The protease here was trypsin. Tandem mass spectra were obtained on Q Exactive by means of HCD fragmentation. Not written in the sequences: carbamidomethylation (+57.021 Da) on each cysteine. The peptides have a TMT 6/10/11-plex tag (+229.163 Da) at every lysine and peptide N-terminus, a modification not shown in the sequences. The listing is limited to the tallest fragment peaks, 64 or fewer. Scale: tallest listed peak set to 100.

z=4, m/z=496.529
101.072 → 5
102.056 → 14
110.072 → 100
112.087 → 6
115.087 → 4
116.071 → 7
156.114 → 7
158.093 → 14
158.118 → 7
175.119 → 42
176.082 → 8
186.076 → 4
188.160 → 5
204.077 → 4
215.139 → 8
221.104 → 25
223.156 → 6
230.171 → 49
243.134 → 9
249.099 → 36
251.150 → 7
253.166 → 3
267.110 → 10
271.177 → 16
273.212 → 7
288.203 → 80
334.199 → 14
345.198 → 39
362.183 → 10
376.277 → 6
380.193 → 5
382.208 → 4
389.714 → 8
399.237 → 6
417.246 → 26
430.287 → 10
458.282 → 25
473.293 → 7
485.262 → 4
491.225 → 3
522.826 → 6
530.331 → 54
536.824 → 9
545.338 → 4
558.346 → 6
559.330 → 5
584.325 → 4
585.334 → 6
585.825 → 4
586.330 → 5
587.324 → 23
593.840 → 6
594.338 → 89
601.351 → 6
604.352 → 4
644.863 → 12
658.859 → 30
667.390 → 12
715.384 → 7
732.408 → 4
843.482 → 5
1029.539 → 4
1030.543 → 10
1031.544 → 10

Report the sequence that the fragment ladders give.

The uncharged mass of the precursor at m/z 496.529 (4+) is 1982.087 Da.

Reading from the C-terminal end, the y series starts at water plus a proton (19.018):
y1 175.119: +156.101 = R
y2 288.203: +113.084 = L/I
y3 417.246: +129.043 = E
y4 530.331: +113.085 = L/I
y5 667.390: +137.059 = H
Subtracting the last y ion from MH+: 1315.70 = residues not identified by this step

Starting from a proton (1.007), the b series reads from the N-terminus:
b1 345.198: +344.191 = D with the terminal +229.16
b2 458.282: +113.084 = L/I
b3 587.324: +129.042 = E
b4 715.384: +128.060 = Q

Across the two ladders, b 715.384 to the complement of y 667.390: 601.33 = residues not identified by this step

Result: DLEQ[601.33 Da]HLELR, incomplete where a mass is shown. Each L may be isoleucine.

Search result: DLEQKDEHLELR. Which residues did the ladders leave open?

The gap of 601.33 is K(tmt)DE, calculated 601.327.
Whole peptide: calculated 1982.084 Da, measured 1982.087.

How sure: 99%
Annotated peaks:
immonium Q	101.072
immonium E	102.056
immonium H	110.072
immonium R-NH3	112.087
y1-NH3	158.093
y1	175.119
LE-CO internal	215.139
HL-CO internal	223.156
whole tag	230.171
LE internal	243.134
EH-H2O internal	249.099
HL internal	251.150
EH internal	267.110
y2-NH3	271.177
y2	288.203
y5++	334.199
b1	345.198
EHL-H2O internal	362.183
EHL internal	380.193
y10++++	382.208
y6-H2O++	389.714
y3-H2O	399.237
y3	417.246
a2	430.287
b2	458.282
KD internal	473.293
b8+++	485.262
y4	530.331
b5++	536.824
a3	559.330
b6-H2O++	585.334
b6-NH3++	585.825
b6-NH3++ 13C	586.330
b3	587.324
b6++	594.338
QKD internal	601.351
b7++	658.859
y5	667.390
b4	715.384